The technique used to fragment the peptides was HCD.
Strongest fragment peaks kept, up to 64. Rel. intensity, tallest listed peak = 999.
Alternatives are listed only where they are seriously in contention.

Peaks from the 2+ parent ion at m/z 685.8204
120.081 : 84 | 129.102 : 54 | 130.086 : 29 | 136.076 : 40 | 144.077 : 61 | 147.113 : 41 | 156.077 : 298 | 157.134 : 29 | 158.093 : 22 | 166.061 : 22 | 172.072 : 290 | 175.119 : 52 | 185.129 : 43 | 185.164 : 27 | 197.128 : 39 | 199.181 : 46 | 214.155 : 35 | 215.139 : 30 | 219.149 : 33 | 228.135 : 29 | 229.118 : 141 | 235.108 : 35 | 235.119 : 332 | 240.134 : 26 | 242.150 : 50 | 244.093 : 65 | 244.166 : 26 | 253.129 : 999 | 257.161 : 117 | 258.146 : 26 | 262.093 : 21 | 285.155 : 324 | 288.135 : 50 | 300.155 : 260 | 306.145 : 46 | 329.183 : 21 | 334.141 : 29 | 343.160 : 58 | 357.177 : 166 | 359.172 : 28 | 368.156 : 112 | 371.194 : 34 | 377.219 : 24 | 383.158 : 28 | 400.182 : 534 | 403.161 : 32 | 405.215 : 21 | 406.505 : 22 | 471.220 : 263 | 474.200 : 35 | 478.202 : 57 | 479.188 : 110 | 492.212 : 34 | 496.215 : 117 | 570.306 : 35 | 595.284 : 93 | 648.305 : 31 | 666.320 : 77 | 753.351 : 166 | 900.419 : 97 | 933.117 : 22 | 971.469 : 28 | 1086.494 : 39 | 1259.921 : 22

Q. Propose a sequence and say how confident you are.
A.
#1 [Carbamyl]-GALDAFSAVQDPH (firm, 99%)

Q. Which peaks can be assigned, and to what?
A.
  253.13 y2
  400.18 b4
  235.12 y2-H2O
  285.16 b3
  156.08 y1
  172.07 b2
  471.22 b5
  300.16 internal ALD
  753.35 y7
  229.12 internal LD
  257.16 a3
  496.22 y4
  368.16 y3
  479.19 y4-NH3
  900.42 y8
  595.28 y5
  120.08 immonium F
  666.32 y6
  244.09 internal QD
  144.08 a2
  343.16 internal VQD
  478.20 y4-H2O
  288.14 internal AFS-H2O
  306.15 internal AFS
  185.13 internal AL
  1086.49 y10
  235.11 internal FS
  371.19 internal ALDA
  648.31 y6-H2O
  157.13 internal AL-CO
  334.14 internal DAF
  228.14 internal VQ
  258.15 internal SAV
  240.13 internal SAV-H2O
  405.22 internal FSAV